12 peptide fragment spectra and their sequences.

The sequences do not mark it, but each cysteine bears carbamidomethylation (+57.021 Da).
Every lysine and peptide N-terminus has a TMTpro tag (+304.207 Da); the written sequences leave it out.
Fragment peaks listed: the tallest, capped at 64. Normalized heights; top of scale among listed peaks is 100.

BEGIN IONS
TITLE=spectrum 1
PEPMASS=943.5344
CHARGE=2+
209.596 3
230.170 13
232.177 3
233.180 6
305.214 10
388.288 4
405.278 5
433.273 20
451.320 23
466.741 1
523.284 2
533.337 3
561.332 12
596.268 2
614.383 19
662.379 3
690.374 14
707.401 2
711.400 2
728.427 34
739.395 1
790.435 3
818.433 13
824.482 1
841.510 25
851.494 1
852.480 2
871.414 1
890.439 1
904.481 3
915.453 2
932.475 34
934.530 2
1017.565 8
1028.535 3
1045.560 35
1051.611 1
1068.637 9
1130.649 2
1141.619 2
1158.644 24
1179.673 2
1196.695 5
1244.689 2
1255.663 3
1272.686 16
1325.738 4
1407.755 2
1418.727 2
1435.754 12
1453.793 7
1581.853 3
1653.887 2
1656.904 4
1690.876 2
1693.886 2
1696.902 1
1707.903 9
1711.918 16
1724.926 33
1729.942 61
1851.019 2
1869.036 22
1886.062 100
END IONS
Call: QQEQNIINYK
Chance of being right: 99%
Calculated mass: 1885.0555 Da
Error: -0.6 ppm
Backbone bonds with an ion: 9 of 9
Peak identities: precursor 1886.062, b6 1045.560, b5 932.475, y3 728.427, y4 841.510, b7 1158.644, y1 451.320, b1 433.273, y2 614.383, b8 1272.686, b3 690.374, b4 818.433, b2 561.332, b9 1435.754, tag ion 305.214, y6 1068.637, a6 1017.565, y9 1453.793, y7 1196.695, a1 405.278, y8 1325.738, a5 904.481, a4 790.435, b8-NH3 1255.663, b6-NH3 1028.535, a3 662.379, a2 533.337, b7-NH3 1141.619, precursor-H2O 2+ 934.530, a9 1407.755, y3-NH3 711.400, y7-NH3 1179.673, b9-NH3 1418.727, a7 1130.649, b5-NH3 915.453, a8 1244.689, y4-NH3 824.482, y6-NH3 1051.611

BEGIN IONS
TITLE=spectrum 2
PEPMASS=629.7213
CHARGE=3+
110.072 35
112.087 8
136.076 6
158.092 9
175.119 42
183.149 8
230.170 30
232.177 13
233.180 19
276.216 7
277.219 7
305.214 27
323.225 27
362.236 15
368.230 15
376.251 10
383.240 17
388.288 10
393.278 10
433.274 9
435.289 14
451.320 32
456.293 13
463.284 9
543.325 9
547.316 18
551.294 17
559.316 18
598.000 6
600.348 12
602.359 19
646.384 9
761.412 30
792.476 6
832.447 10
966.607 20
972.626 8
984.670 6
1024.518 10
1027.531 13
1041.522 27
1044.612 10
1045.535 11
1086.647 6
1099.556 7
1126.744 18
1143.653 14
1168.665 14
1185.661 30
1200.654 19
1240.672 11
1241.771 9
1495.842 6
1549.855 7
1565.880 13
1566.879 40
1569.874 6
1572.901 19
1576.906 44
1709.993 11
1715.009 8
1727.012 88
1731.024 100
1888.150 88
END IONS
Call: GANVDAATKK
Chance of being right: 90%
Calculated mass: 1886.1407 Da
Error: +0.7 ppm
Backbone bonds with an ion: 8 of 9
Peak identities: y1 451.320, b5 761.412, tag ion 305.214, b3 547.316, y5 1126.744, b1 362.236, b6 832.447, b4 646.384, b2 433.274, y6 1241.771, y3 984.670

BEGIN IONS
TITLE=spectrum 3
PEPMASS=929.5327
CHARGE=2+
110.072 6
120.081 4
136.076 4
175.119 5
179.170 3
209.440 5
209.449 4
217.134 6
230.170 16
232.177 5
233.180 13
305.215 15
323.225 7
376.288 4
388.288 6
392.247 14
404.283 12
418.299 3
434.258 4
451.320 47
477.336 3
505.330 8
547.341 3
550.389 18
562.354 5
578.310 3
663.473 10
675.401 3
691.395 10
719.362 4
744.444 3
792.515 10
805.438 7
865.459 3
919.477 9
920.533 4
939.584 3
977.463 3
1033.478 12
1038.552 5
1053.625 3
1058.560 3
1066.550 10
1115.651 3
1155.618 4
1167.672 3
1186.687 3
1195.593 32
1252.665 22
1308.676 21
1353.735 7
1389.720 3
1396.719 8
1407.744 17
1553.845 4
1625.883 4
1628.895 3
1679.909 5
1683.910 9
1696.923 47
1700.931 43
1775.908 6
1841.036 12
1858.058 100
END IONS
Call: SLGENNFEIVK
Chance of being right: 99%
Calculated mass: 1857.0493 Da
Error: +0.8 ppm
Backbone bonds with an ion: 10 of 10
Peak identities: precursor 1858.058, y1 451.320, b8 1195.593, b9 1308.676, y2 550.389, b10 1407.744, tag ion 305.215, b1 392.247, y3 663.473, b7 1066.550, b4 691.395, y4 792.515, b6 919.477, b2 505.330, y9 1353.735, b5 805.438, a7 1038.552, b3 562.354, precursor-H2O 2+ 920.533, immonium F 120.081, a2 477.336, y7 1167.672, y5 939.584, y6 1053.625

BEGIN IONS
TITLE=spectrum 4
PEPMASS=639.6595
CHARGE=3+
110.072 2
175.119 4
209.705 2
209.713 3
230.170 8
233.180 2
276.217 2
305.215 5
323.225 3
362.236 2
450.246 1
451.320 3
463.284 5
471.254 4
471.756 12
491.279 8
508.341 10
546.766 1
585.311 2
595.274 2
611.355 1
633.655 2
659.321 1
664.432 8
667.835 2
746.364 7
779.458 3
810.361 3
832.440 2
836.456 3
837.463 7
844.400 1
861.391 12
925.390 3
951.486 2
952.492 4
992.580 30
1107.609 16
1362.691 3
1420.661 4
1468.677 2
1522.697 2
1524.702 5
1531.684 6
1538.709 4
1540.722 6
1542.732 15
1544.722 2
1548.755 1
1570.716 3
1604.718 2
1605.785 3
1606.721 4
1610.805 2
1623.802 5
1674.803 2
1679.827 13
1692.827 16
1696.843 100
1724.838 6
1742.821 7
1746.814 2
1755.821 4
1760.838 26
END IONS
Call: GEM[Oxidation]GDDGRDGVGK
Chance of being right: 99%
Calculated mass: 1915.9555 Da
Error: +0.6 ppm
Backbone bonds with an ion: 8 of 12
Peak identities: y7 992.580, y8 1107.609, b6-CH4SO 861.391, y2 508.341, b2 491.279, y4 664.432, b5-CH4SO 746.364, a2 463.284, tag ion 305.215, y12-NH3 1538.709, b5 810.361, b6 925.390, y1 451.320, y11-CH4SO 1362.691, y5 779.458, precursor-H2O 3+ 633.655, b1 362.236

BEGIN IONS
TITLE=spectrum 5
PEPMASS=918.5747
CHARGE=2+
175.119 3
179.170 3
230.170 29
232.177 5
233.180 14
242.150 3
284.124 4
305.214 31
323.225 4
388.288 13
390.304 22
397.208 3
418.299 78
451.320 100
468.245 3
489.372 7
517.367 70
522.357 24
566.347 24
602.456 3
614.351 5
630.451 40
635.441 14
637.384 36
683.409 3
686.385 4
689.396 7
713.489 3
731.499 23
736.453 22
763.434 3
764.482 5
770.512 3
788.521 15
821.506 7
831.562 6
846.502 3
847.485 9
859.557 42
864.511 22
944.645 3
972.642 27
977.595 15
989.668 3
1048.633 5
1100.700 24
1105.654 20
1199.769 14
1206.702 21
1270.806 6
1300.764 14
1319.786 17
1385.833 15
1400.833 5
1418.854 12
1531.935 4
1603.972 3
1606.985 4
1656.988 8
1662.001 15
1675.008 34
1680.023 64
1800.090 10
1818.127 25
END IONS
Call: LVLTGAIQVADK
Chance of being right: 99%
Calculated mass: 1835.1377 Da
Error: -1.6 ppm
Backbone bonds with an ion: 11 of 11
Peak identities: y1 451.320, b1 418.299, b2 517.367, b6 859.557, b3 630.451, y3 637.384, tag ion 305.214, b7 972.642, b8 1100.700, y2 566.347, b4 731.499, a1 390.304, y5 864.511, y4 736.453, y9 1206.702, y8 1105.654, y10 1319.786, b5 788.521, b11 1385.833, y6 977.595, b9 1199.769, y11 1418.854, y5-NH3 847.485, a2 489.372, b10 1270.806, a6 831.562, y7 1048.633, y11-H2O 1400.833, a7 944.645, b4-H2O 713.489, y5-H2O 846.502, a3 602.456, b5-H2O 770.512, int IQ 242.150

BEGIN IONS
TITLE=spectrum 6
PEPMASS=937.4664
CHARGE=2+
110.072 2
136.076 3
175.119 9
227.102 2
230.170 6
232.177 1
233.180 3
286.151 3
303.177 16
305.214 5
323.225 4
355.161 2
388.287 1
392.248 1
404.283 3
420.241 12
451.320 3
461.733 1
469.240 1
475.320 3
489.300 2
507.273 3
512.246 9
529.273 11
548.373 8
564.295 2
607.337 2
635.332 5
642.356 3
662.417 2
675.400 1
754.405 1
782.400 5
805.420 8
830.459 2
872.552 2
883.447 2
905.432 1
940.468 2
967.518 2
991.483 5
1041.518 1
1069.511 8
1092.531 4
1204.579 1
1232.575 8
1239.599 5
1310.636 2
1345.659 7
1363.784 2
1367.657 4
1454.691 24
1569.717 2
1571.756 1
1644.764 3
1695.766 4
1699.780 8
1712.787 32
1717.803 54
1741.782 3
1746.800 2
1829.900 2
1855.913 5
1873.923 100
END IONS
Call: DSGAFTGEYLPEQR
Chance of being right: 99%
Calculated mass: 1872.9178 Da
Error: +0.2 ppm
Backbone bonds with an ion: 12 of 13
Peak identities: precursor 1873.923, y13 1454.691, y2 303.177, b1 420.241, y4 529.273, y1 175.119, y4-NH3 512.246, y6 805.420, b8 1069.511, b9 1232.575, b10 1345.659, b4 635.332, b5 782.400, tag ion 305.214, y8 991.483, y10 1239.599, y9 1092.531, y12 1367.657, y5 642.356, y2-NH3 286.151, immonium Y 136.076, b2 507.273, b6 883.447, y11 1310.636, int PEQ 355.161, b3 564.295, a4 607.337, b7 940.468, a5 754.405, a9 1204.579, b12 1571.756, a1 392.248, a8 1041.518

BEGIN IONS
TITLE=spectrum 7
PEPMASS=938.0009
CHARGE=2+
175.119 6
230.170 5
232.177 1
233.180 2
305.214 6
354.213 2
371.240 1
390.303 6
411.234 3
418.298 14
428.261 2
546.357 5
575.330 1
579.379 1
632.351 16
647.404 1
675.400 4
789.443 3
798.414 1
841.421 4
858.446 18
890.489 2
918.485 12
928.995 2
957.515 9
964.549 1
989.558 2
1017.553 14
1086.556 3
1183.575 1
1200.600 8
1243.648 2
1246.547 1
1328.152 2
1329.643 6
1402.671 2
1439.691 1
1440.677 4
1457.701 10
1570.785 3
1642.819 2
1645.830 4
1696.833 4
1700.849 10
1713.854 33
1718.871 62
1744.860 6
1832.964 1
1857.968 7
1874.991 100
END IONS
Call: LQENEVPEGFGPVR
Chance of being right: 99%
Calculated mass: 1873.9859 Da
Error: +0.7 ppm
Backbone bonds with an ion: 11 of 13
Peak identities: precursor 1874.991, y8 858.446, y6 632.351, b6 1017.553, b1 418.298, b5 918.485, y13 1457.701, y9 957.515, y11 1200.600, y1 175.119, a1 390.303, y12 1329.643, tag ion 305.214, b2 546.357, b3 675.400, y8-NH3 841.421, y13-NH3 1440.677, b4 789.443, y10 1086.556, y4-NH3 411.234, precursor-H2O 2+ 928.995, y4 428.261, y3-NH3 354.213, b8 1243.648, a5 890.489, a6 989.558, y13-H2O 1439.691, y3 371.240, a3 647.404, y5 575.330, y11-NH3 1183.575

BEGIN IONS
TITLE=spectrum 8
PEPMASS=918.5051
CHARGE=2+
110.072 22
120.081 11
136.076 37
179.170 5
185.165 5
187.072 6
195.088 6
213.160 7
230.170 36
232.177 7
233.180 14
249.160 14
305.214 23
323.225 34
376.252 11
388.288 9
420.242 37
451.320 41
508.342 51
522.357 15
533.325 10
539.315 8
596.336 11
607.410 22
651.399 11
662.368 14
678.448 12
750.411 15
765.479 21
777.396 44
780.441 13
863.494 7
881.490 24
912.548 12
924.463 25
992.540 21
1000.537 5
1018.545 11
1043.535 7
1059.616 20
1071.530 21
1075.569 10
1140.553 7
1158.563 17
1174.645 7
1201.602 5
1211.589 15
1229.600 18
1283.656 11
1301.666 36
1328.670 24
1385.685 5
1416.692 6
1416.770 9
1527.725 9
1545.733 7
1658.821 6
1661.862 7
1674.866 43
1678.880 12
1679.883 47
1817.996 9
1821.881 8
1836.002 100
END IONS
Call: DLEDFFSAVGK
Chance of being right: 99%
Calculated mass: 1834.9962 Da
Error: -0.3 ppm
Backbone bonds with an ion: 10 of 10
Peak identities: precursor 1836.002, y2 508.342, b4 777.396, y1 451.320, b1 420.242, b5 924.463, b9 1328.670, tag ion 305.214, y3 607.410, b6 1071.530, y5 765.479, y7 1059.616, b8 1229.600, b7 1158.563, b8-H2O 1211.589, b3 662.368, y4 678.448, y6 912.548, immonium F 120.081, b2 533.325, y10 1416.770, y8 1174.645, b7-H2O 1140.553, a6 1043.535, a8 1201.602, b10 1385.685

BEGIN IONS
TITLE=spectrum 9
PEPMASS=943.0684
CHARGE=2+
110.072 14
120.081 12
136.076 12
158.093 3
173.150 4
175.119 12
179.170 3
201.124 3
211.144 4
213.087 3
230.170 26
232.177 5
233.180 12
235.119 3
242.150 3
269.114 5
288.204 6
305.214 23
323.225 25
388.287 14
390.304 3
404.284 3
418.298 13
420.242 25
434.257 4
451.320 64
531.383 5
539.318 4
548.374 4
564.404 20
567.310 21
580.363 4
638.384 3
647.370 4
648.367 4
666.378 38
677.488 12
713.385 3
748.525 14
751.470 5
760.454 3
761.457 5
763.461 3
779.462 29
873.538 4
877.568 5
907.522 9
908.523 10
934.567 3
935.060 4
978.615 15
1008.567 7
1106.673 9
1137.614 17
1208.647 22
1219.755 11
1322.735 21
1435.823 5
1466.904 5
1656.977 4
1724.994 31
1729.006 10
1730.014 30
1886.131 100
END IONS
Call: DFVLQTEALLK
Chance of being right: 99%
Calculated mass: 1884.1217 Da
Error: +0.3 ppm
Backbone bonds with an ion: 10 of 10
Peak identities: y1 451.320, b3 666.378, b4 779.462, b1 420.242, tag ion 305.214, b8 1208.647, b2 567.310, y2 564.404, b7 1137.614, y6 978.615, y4 748.525, immonium F 120.081, y3 677.488, y8 1219.755, y7 1106.673, b5 907.522, b6 1008.567, a4 751.470, y5 877.568, b4-H2O 761.457, b3-H2O 648.367, a2 539.318, a3 638.384, int LQ 242.150

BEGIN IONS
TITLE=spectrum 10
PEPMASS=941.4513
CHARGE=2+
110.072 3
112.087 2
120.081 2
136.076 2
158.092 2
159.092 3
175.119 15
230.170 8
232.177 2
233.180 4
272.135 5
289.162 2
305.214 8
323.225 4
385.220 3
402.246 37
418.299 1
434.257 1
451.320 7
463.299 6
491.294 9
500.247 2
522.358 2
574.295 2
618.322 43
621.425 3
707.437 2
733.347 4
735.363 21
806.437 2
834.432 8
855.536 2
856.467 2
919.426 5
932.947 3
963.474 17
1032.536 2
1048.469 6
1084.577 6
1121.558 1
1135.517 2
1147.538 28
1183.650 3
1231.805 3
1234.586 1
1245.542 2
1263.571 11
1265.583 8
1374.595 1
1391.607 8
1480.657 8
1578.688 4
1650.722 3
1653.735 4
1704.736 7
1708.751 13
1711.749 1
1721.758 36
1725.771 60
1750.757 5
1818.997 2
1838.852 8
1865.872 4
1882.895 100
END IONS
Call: WEDVEWDTDLNR
Chance of being right: 99%
Calculated mass: 1880.8865 Da
Error: +0.8 ppm
Backbone bonds with an ion: 9 of 11
Peak identities: y5 618.322, y3 402.246, y9 1147.538, b3 735.363, b5 963.474, y1 175.119, b1 491.294, y11 1391.607, tag ion 305.214, b4 834.432, b9 1480.657, a1 463.299, y8 1048.469, y2-NH3 272.135, y7 919.426, y6 733.347, immonium W 159.092, y3-NH3 385.220, y2 289.162, y1-NH3 158.092, y4-NH3 500.247, y10-NH3 1245.542, immonium R-NH3 112.087, a4 806.437

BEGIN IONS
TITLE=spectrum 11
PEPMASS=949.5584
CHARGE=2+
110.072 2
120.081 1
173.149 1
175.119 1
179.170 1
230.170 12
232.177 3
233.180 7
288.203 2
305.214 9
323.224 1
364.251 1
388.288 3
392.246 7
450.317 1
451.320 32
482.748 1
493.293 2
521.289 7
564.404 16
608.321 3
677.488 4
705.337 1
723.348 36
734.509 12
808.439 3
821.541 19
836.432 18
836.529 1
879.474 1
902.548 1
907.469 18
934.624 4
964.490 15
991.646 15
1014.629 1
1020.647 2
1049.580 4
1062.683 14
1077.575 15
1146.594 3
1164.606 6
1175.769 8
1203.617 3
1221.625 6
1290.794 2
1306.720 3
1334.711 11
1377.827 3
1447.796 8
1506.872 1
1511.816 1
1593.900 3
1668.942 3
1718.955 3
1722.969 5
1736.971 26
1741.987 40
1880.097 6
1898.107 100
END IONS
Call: SESDIAGLSGLLK
Chance of being right: 99%
Calculated mass: 1897.1017 Da
Error: +0.3 ppm
Backbone bonds with an ion: 12 of 12
Peak identities: precursor 1898.107, b4 723.348, y1 451.320, y5 821.541, b6 907.469, b5 836.432, y2 564.404, b7 964.490, y7 991.646, b8 1077.575, y8 1062.683, y4 734.509, b11 1334.711, tag ion 305.214, y9 1175.769, b12 1447.796, b2 521.289, b1 392.246, b10 1221.625, b9 1164.606, y6 934.624, y3 677.488, a8 1049.580, b3 608.321, b9-H2O 1146.594, y11 1377.827, b10-H2O 1203.617, a11 1306.720, a5 808.439, y10 1290.794, a2 493.293, y12 1506.872, a1 364.251, b4-H2O 705.337, a6 879.474

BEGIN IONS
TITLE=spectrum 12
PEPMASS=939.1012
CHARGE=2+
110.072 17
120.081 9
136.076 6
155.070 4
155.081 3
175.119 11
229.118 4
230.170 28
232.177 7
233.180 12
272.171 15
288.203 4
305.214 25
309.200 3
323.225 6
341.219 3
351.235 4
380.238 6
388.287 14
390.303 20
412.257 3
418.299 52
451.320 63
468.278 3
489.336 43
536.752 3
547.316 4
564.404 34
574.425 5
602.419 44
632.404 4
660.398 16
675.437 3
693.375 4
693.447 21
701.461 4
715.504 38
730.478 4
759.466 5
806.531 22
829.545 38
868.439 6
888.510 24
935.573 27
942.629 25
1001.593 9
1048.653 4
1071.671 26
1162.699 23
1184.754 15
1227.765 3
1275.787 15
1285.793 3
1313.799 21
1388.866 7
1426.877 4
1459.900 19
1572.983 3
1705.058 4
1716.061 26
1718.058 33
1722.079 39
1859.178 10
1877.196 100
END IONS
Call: IALLNIELELK
Chance of being right: 99%
Calculated mass: 1876.1894 Da
Error: -0.8 ppm
Backbone bonds with an ion: 10 of 10
Peak identities: precursor 1877.196, y1 451.320, b1 418.299, b3 602.419, b2 489.336, b4 715.504, b5 829.545, y2 564.404, y5 935.573, b7 1071.671, b6 942.629, tag ion 305.214, y7 1162.699, y4 806.531, b9 1313.799, y3 693.447, a1 390.303, y10 1459.900, y8 1275.787, b8 1184.754, y9 1388.866, a3 574.425, b10 1426.877, y6 1048.653, y3-H2O 675.437, int ALLN 412.257, int LLN 341.219

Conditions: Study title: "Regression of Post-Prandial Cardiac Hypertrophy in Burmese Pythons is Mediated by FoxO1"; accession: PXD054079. The sample material stems from Python bivittatus. For digestion, trypsin was used. Instrument | Q Exactive HF-X. The peak lists were processed by MaxQuant, which moves fragments of known charge to their 1+ m/z.